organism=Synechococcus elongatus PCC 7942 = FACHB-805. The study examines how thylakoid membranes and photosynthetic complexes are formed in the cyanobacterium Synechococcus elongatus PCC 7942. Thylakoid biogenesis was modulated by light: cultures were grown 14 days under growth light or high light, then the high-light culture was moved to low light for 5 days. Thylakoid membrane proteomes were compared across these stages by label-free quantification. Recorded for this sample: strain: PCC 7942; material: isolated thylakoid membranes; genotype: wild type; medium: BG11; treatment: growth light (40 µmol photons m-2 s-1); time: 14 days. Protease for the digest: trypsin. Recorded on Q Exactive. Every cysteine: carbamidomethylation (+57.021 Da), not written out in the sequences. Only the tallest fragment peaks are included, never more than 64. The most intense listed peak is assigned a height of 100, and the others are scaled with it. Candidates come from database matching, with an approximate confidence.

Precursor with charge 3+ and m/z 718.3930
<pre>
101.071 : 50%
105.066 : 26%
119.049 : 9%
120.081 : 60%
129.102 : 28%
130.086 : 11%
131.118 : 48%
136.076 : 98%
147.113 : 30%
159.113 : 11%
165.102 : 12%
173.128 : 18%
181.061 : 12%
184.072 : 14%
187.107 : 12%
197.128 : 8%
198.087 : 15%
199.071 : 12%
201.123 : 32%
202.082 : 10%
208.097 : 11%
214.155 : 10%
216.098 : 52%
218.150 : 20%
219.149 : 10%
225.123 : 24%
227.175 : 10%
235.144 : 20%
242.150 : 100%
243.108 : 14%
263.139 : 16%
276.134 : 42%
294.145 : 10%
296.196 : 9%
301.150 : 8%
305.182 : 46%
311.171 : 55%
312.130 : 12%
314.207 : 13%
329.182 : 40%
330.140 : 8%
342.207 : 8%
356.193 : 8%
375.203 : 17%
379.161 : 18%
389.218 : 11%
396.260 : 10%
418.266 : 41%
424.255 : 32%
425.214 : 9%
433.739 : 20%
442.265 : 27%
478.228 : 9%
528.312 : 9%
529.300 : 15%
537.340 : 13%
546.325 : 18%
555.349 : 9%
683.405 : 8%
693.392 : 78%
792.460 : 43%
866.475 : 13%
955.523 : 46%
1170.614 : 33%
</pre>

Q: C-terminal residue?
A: K, lysine.

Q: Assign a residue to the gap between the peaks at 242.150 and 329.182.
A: The residue matching the gap of 87.032 is serine (S), residue mass 87.032.

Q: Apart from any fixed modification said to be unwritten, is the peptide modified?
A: No modification to report.

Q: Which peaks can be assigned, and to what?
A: 147.11 is y(1) +K; 218.15 is y(2) +A; 305.18 is y(3) +S; 418.27 is y(4) +L; 546.33 is y(5) +Q; 693.39 is y(6) +F; 792.46 is y(7) +V; 955.52 is y(8) +Y; 1170.61 is y(10) +SQ; 242.15 is b(2) +LQ; 329.18 is b(3) +S; 442.27 is b(4) +I; 555.35 is b(5) +L; 683.41 is b(6) +Q; 129.10 is y(1)-H2O; 130.09 is y(1)-NH3; 201.12 is y(2)-NH3; 528.31 is y(5)-H2O; 529.30 is y(5)-NH3; 225.12 is b(2)-NH3; 311.17 is b(3)-H2O; 424.26 is b(4)-H2O; 537.34 is b(5)-H2O; 866.48 is b(8)-H2O; 214.16 is a(2); 159.11 is internal SV-CO; 184.07 is internal NS-H2O; 187.11 is internal SV; 198.09 is internal QS-H2O; 202.08 is internal NS; 216.10 is internal QS; 227.18 is internal IL; 235.14 is internal YV-CO; 243.11 is internal QN; 263.14 is internal YV; 276.13 is internal FQ; 296.20 is internal SIL-H2O; 301.15 is internal NSV; 312.13 is internal QNS-H2O; 314.21 is internal SIL; 330.14 is internal QNS; 356.19 is internal LQN; 375.20 is internal VFQ; 379.16 is internal SQY; 389.22 is internal FQL; 478.23 is internal VSQY; 101.07 is imm Q; 120.08 is imm F; 136.08 is imm Y

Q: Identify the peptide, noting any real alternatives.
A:
- LQSILQNSVSQYVFQLSAK - 99%

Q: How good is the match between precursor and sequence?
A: Against the calculated m/z of 718.3915, the error is +2.0 ppm.

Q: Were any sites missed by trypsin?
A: None.